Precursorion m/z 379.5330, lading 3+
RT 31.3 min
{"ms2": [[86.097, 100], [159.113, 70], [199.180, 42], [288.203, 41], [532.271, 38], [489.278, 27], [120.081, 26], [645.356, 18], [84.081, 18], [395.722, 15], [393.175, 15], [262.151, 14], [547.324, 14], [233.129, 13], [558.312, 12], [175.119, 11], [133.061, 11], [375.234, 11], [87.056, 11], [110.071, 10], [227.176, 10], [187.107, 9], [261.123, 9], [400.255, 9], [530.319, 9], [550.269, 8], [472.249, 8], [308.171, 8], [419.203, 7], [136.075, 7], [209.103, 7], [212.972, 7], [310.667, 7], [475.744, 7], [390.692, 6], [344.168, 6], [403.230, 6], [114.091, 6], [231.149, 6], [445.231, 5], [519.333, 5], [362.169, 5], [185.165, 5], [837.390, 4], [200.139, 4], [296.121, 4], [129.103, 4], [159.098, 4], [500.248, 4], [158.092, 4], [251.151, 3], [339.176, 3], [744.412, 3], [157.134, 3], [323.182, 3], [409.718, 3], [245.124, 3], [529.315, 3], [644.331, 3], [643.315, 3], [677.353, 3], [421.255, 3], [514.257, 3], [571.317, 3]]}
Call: SVIGHLHPYGG [99%]
PTMs: none; Theoretical neutral mass: 1135.5774 Da; Mass error: -0.2 ppm; Share of listed intensity explained: 37%; Bonds covered: 7 of 10; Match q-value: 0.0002; Precursor neutral mass: 1135.577 Da
Ion assignments: {"y2": 133.061, "y3": 296.121, "y4": 393.175, "y6": 643.315, "y7++": 390.692, "y8": 837.390, "y8++": 419.203, "y9++": 475.744, "b2": 187.107, "b7": 744.412, "a2": 159.113, "internal IGH": 308.171, "internal IGHL": 421.255, "internal GHLH": 445.231, "imm. L/I": 86.097, "imm. H": 110.071, "imm. Y": 136.075}
Further peaks fit a co-eluting peptide: KTAVFVNISR [z=3] - y1 175.119, y2 262.151, y3 375.234, b4 400.255, y4 489.278, b5 547.324

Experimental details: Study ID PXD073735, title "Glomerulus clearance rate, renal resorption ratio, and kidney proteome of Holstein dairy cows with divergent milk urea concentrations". Species sampled: Bos taurus. Recorded for this sample: strain: German Holstein; material: kidney cortex and medulla; medium: total mixed ration, 15% crude protein. Digestion enzyme: trypsin. The instrument used was Q Exactive HF.